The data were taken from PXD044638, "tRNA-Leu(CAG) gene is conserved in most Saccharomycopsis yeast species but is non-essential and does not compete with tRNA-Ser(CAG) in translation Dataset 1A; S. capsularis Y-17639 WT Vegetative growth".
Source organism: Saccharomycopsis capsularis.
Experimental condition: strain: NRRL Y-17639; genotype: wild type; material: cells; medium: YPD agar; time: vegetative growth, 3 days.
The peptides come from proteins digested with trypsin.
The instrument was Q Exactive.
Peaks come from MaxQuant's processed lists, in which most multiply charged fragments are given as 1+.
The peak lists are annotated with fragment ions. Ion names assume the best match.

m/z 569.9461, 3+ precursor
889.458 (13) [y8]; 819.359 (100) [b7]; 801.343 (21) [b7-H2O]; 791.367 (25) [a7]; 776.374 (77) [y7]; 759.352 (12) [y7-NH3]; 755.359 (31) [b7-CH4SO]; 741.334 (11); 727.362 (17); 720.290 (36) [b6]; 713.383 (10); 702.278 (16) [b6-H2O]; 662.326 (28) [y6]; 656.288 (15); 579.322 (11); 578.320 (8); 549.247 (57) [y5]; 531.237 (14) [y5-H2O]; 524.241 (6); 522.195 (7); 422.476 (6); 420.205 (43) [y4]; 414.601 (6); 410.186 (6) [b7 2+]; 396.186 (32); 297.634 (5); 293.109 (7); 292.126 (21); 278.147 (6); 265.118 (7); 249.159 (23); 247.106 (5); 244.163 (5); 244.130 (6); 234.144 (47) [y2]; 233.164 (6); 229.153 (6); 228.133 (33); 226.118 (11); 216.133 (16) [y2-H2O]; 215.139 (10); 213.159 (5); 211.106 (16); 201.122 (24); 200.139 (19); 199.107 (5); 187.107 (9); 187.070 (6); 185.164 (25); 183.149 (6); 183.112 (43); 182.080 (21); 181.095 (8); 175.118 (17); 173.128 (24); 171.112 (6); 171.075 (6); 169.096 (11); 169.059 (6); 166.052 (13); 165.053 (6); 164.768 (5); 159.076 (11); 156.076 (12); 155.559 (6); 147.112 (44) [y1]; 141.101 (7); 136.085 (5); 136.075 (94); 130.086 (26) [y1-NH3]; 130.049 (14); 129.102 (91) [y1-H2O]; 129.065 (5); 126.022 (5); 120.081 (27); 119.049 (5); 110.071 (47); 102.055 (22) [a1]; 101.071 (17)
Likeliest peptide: EM(+15.99)RETGVINLEGESK - confident
Molecular formula: C69H118N20O28S; Error: +1.1 ppm; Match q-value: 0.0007; Protein: ATP synthase subunit beta (DASC09_041120, A0AAV5QQN3); Residues: 225-239; Precursor neutral mass: 1706.816 Da